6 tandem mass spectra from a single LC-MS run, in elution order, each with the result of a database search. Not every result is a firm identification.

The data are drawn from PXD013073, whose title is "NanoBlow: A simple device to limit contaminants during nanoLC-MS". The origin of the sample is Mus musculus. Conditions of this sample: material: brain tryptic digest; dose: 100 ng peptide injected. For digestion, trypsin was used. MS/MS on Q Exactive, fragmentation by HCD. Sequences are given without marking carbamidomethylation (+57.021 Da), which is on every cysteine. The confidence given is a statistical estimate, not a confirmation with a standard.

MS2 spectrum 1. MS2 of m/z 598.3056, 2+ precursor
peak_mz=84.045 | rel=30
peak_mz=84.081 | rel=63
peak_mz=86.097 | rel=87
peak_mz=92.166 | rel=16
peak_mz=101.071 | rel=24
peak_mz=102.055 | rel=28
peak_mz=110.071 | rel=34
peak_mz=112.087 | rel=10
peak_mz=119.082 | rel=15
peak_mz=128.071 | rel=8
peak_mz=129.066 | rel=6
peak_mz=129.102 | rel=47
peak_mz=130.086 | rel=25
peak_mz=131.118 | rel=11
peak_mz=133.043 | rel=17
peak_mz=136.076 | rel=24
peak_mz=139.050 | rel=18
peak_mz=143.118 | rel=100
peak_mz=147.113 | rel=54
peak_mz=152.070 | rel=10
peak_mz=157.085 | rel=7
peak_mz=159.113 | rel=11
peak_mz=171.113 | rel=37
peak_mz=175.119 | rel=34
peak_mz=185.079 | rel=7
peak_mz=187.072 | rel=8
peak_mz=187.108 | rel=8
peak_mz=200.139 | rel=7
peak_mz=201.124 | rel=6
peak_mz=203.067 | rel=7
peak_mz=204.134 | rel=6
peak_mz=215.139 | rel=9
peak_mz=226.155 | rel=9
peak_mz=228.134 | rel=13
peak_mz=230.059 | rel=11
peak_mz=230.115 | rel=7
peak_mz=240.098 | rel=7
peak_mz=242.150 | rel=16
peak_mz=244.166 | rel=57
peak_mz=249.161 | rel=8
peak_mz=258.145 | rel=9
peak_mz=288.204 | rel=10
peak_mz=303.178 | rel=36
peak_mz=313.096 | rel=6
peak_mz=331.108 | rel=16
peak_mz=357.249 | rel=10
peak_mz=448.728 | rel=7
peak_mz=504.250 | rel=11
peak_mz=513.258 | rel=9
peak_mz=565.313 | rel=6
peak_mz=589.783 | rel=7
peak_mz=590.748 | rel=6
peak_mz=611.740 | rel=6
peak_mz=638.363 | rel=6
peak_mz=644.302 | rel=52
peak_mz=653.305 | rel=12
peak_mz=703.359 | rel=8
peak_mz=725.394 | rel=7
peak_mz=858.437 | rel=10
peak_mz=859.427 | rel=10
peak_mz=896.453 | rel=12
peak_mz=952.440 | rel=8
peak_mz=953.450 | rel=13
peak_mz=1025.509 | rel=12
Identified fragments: y1+ +K (147.113); y2+ +P (244.166); y3+ +L (357.249); y6+ +SGH (638.363); y7+ +S (725.394); y9+ +GN (896.453); y9++ (448.728); y10+ +E (1025.509); y10++ (513.258); b2+ +GI (171.113); b10+ (952.440); y1-H2O+ (129.102); y1-NH3+ (130.086); y2-H2O+ (226.155); y10-H2O++ (504.250); a2+ (143.118); internal-EG (187.072); immonium E-H2O (84.045); immonium K-NH3 (84.081); immonium L/I (86.097); immonium E (102.055); immonium H (110.071)
Top hit: GIEGNSSGHLPK (secure)
Backbone bonds with an ion: 7 of 11; From protein: Zinc finger C2HC domain-containing protein 1A (Zc2hc1a, Q8BJH1); Residues: 286-297; Order not fixed by the main ion series: G1-I2, G4-N5, S7-H9

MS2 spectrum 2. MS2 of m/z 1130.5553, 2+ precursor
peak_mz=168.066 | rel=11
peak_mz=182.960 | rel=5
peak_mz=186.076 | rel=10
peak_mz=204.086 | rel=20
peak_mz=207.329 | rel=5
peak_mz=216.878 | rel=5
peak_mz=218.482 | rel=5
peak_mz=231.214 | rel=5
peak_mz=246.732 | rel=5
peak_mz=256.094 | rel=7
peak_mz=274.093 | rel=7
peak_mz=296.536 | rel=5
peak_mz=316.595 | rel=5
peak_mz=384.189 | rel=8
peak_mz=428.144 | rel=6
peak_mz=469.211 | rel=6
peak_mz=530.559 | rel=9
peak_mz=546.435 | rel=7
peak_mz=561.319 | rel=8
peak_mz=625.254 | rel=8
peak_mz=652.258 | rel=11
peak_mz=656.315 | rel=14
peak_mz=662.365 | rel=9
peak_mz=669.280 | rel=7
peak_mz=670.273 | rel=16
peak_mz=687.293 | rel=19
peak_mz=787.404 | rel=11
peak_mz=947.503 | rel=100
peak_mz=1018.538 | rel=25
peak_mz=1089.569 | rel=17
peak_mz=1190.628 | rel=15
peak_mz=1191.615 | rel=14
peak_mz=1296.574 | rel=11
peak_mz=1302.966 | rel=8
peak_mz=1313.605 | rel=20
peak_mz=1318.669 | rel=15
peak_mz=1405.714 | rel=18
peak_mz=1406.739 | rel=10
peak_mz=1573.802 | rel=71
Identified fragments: y5+ (561.319); y6+ +T (662.365); y9+ +PST (947.503); y10+ +A (1018.538); y11+ +A (1089.569); y12+ +T (1190.628); y13+ +Q (1318.669); y14+ +S (1405.714); y16+ +PA (1573.802); y16++ (787.404); b7+ (687.293); b14+ (1313.605); b3-H2O+ (256.094); b7-H2O+ (669.280); b7-NH3+ (670.273); b14-NH3+ (1296.574); internal-PASQ (384.189)
Top hit: GSELGNEPASQTAAPSTTSEVVK (probable)
Backbone bonds with an ion: 9 of 22; From protein: Membrane-associated phosphatidylinositol transfer protein 1 (Pitpnm1, O35954); Residues: 804-826; Order not fixed by the main ion series: G1-E7, P8-A9, P15-T17, S19-K23

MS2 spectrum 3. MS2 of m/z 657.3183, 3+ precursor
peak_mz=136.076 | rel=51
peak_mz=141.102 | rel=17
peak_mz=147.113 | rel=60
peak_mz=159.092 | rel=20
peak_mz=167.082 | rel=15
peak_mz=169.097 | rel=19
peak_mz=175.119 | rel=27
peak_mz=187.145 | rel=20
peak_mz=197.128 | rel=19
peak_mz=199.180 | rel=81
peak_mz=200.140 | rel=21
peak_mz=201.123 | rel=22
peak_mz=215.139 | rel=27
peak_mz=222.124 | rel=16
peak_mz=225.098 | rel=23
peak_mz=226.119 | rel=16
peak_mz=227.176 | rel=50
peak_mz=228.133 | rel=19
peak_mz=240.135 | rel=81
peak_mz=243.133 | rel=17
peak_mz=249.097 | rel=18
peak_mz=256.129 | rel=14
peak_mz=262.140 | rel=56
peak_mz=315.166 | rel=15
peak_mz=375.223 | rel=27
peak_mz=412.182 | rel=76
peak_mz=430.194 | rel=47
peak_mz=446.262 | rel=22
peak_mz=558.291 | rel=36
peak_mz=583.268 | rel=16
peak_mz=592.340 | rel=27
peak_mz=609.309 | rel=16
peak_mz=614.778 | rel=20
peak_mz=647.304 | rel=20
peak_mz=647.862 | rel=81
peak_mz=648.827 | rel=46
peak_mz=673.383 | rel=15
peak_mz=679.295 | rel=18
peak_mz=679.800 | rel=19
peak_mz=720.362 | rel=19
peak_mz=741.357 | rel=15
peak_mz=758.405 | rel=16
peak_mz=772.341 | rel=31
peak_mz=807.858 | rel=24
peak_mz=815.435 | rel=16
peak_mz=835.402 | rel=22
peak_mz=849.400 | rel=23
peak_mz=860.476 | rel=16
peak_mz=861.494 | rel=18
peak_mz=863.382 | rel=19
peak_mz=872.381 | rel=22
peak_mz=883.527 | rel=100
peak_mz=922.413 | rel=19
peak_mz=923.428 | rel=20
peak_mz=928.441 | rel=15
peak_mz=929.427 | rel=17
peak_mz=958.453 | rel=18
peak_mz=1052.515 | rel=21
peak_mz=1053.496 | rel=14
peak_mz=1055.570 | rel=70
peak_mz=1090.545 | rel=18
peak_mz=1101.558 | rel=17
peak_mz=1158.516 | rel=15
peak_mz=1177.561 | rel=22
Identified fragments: y1+ +R (175.119); y9+ (928.441); y12++ +AND (614.778); y13++ +E (679.295); y14++ +W (772.341); y15++ +A (807.858); y16++ +E (872.381); b2+ +IL (227.176); y16-H2O++ (863.382); a2+ (199.180); immonium W (159.092); y13++ 13C (679.800)
Top hit: ILEAWEANDHTQAAGGMR (probable)
Backbone bonds with an ion: 7 of 17; From protein: Serine/threonine-protein phosphatase 6 regulatory subunit 2 (Ppp6r2, Q8R3Q2); Residues: 458-475; Order not fixed by the main ion series: A7-D9, H10-M17

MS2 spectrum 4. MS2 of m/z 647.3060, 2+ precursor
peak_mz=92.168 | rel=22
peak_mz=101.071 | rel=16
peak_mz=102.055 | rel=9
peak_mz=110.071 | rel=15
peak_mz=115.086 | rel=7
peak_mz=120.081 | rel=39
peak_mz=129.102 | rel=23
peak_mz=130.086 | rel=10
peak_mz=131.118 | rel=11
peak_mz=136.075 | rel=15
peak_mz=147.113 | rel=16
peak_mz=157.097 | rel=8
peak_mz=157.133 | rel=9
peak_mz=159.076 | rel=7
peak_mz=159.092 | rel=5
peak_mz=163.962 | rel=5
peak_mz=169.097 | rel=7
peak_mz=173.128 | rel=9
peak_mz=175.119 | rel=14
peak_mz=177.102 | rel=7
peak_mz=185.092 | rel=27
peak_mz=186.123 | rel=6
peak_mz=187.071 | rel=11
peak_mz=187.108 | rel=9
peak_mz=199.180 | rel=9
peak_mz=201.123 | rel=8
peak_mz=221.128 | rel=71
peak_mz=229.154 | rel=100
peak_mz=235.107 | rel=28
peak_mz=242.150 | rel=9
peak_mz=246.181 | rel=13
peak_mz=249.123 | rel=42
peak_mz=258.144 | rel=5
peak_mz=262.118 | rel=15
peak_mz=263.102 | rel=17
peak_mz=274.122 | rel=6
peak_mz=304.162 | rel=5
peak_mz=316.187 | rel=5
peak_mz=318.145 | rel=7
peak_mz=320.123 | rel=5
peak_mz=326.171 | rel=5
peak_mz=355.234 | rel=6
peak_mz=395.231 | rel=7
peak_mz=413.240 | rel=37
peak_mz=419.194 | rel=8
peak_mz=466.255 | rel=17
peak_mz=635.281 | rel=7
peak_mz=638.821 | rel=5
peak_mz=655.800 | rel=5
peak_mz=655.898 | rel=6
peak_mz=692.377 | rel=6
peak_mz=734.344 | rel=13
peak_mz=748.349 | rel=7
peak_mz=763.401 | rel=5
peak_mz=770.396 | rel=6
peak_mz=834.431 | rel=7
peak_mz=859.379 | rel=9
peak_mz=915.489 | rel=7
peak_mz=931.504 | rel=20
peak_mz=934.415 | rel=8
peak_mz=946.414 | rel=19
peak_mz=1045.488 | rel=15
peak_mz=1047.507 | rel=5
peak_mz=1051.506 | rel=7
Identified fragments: y1+ +K (147.113); y7+ (859.379); y8+ +S (946.414); y9+ +V (1045.488); b2+ +TF (249.123); y1-H2O+ (129.102); y1-NH3+ (130.086); a2+ (221.128); immonium E (102.055); immonium F (120.081); immonium Y (136.075)
Top hit: TFVSGSEEYFK (probable)
Backbone bonds with an ion: 4 of 10; From protein: Sodium- and chloride-dependent glycine transporter 2 (Slc6a5, Q761V0); Residues: 368-378; Order not fixed by the main ion series: T1-F2, G5-F10

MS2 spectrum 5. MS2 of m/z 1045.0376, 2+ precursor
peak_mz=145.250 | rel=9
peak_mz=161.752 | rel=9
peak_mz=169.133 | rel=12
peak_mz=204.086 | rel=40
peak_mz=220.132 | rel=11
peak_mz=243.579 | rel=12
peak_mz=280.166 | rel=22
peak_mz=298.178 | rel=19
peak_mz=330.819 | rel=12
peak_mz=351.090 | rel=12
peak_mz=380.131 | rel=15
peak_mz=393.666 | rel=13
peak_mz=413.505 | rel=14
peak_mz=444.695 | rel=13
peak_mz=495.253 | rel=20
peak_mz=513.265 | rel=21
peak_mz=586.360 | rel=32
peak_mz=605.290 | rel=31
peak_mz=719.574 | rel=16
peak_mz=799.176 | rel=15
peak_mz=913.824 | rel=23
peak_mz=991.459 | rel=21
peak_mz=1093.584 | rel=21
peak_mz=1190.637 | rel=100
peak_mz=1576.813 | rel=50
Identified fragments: y10+ (1093.584); y11+ +P (1190.637); y15+ (1576.813); b6+ (513.265); b6-H2O+ (495.253); internal-PPPPTD (605.290)
Top hit: GASPVTPSTTPPPPTDPQLTK (uncertain)

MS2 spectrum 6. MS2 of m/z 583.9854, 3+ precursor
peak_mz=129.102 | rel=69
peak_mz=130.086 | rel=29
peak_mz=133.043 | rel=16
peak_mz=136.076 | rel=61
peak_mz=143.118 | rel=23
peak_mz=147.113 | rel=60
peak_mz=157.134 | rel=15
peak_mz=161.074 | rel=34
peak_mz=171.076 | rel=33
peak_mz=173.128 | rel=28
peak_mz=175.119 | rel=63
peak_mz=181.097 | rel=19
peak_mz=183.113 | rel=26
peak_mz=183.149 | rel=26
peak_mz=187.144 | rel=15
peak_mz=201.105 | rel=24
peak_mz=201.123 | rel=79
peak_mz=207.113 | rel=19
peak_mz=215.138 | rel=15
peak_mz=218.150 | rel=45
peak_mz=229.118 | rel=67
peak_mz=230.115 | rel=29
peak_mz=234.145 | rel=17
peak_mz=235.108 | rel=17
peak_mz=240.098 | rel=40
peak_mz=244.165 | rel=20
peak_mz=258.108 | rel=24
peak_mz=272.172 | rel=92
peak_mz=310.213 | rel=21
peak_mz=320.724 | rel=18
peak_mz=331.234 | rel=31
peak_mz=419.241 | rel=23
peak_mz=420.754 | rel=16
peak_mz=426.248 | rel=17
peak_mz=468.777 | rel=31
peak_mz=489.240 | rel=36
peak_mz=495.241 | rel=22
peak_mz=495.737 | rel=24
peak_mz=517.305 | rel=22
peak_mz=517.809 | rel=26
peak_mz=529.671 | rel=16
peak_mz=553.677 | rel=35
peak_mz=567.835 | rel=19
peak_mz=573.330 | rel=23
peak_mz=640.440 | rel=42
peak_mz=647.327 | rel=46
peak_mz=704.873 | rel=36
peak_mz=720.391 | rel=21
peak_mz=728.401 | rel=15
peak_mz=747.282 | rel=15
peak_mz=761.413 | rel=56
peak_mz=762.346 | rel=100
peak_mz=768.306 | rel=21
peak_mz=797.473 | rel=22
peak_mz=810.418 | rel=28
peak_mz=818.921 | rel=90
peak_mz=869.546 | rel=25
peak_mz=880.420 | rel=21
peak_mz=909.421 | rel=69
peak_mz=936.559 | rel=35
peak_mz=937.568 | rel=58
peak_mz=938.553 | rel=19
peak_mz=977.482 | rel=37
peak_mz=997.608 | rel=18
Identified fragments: y1+ +K (147.113); y2+ +A (218.150); y3+ +L (331.234); y6+ +PLV (640.440); y6++ (320.724); y9+ +GAT (869.546); y10+ +Q (997.608); y11++ +H (567.835); y13++ +CN (704.873); y14++ +I (761.413); y15++ +D (818.921); b2+ +ID (229.118); y1-H2O+ (129.102); y1-NH3+ (130.086); y15-NH3++ (810.418); a2+ (201.123); internal-GAT (230.115); internal-PLV (310.213); immonium C(cam) (133.043)
Top hit: IDICNHQGATPLVLAK (secure)
Backbone bonds with an ion: 10 of 15; From protein: Ankyrin repeat domain-containing protein 46 (Ankrd46, Q8BTZ5); Residues: 101-116; Order not fixed by the main ion series: C4-N5, G8-T10, P11-V13